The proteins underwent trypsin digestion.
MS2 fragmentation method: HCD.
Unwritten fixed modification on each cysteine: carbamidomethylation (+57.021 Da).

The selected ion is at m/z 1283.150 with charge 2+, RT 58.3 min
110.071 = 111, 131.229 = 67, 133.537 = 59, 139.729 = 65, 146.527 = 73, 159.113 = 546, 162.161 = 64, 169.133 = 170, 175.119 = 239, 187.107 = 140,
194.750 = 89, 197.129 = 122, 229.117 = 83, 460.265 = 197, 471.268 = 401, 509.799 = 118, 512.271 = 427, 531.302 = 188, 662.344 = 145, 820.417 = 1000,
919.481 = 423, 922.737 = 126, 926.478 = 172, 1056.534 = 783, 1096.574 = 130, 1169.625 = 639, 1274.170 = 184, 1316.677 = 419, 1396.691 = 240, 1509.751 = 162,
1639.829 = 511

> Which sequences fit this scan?
SVVEPVLSDWHFLHVGTMAWVR
Certainty: high, 90%
Other contenders: none close

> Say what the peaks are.
110.071: H immonium
159.113: a2
169.133: internal-PV-CO
175.119: y1
187.107: b2
197.129: internal-PV
229.117: internal-VE
460.265: y3
512.271: b5
531.302: y4
662.344: y5
820.417: y7
919.481: y8
926.478: b9
1056.534: y9
1169.625: y10
1396.691: b12
1639.829: y13